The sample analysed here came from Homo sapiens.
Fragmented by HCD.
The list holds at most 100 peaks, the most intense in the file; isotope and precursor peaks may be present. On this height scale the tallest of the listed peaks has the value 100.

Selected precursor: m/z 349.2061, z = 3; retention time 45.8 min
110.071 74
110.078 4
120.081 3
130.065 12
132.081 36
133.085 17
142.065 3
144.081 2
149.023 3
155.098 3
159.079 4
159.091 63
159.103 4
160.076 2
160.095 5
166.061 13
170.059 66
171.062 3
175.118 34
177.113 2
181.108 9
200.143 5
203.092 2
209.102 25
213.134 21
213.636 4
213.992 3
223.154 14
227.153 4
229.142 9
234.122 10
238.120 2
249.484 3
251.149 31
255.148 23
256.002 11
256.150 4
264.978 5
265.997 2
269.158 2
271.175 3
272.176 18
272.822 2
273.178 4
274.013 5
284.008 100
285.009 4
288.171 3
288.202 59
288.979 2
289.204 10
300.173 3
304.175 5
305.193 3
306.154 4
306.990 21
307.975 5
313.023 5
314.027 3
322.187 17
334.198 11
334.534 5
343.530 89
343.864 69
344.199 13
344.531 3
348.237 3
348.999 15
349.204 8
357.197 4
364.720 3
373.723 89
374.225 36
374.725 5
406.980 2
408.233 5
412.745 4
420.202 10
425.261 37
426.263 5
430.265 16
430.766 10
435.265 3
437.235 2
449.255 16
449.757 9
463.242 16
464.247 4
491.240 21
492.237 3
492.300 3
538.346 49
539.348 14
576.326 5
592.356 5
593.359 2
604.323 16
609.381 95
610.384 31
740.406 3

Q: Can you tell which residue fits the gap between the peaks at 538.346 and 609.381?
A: The residue mass of alanine (A) is 71.037, which matches the gap of 71.035.

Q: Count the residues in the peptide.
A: Number of residues: 8.

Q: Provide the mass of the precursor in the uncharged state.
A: 1044.596 Da. Working: subtract the proton mass 1.00728 from the m/z, then multiply by 3.

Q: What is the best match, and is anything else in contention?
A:
#1 WLHALHLR (99%)

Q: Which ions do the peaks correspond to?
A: y1 (175.12), y2 (288.20), y3 (425.26), y3^2 (213.13), y4 (538.35), y5 (609.38), y5^2 (305.19), y6^2 (373.72), y6^3 (249.48), y7^2 (430.27), b2 (300.17), y2-NH3 (271.18), y3-NH3 (408.23), y5-NH3 (592.36), a2 (272.18), prec-NH3^3 (343.53), prec^3 (349.20), int. HA-CO (181.11), int. HA (209.10), int. LH-CO (223.15), int. LH (251.15), int. LHA (322.19), immonium H (110.07), immonium W (159.09), immonium W iso1 (160.10), y3^2 iso1 (213.64), a2 iso1 (273.18), y2 iso1 (289.20), prec-NH3^3 iso1 (343.86), prec-NH3^3 iso2 (344.20), prec-NH3^3 iso3 (344.53), y6^2 iso1 (374.23), y6^2 iso2 (374.73), y3 iso1 (426.26), y7^2 iso1 (430.77), y4 iso1 (539.35), y5-NH3 iso1 (593.36), y5 iso1 (610.38)